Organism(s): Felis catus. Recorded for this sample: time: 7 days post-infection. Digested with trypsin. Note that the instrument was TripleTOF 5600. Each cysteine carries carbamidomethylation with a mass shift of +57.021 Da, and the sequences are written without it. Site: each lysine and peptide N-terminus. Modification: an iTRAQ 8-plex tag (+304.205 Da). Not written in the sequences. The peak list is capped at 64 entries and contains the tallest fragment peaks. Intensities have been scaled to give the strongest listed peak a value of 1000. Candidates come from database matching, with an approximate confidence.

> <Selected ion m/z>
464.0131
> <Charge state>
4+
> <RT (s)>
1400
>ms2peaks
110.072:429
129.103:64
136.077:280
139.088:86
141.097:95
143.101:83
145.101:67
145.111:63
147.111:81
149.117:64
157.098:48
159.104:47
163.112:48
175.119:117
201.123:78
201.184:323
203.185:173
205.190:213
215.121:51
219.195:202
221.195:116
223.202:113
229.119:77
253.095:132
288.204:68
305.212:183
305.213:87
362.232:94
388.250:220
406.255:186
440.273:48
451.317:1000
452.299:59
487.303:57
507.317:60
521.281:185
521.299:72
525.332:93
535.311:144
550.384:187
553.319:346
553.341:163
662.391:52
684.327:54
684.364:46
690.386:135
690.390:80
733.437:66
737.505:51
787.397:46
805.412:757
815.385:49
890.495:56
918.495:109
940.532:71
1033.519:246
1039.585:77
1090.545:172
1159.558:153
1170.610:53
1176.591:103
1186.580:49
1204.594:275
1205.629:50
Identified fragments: y1 (451.32) | y2 (550.38) | b1 (406.26) | b3 (690.39) | b4 (805.41) | b5 (918.50) | b6 (1033.52) | b7 (1090.55) | b8 (1204.59) | b2-H2O (535.31) | b4-H2O (787.40) | b8-H2O (1186.58) | a2 (525.33) | a3 (662.39) | a5 (890.50) | a8 (1176.59) | internal-DL-CO (201.12) | internal-DL (229.12) | internal-HD (253.10) | immonium H (110.07) | intact tag (305.21)
Best match: TFHDLDGNVVK
Assignment confidence: 99%
PTMs: only the fixed ones
Chemical formula: C69[13C]14H133N21[15N]2O24
Monoisotopic mass: 1852.0304 Da
Explained intensity: 50%
Backbone bonds with an ion: 9 of 10
Protein match: Endoplasmic reticulum metallopeptidase 1 (ERMP1, A0ABI7WP20)
Location: 700-710
Neutral mass: 1852.023 Da
Order not shown by the fragments: F2-H3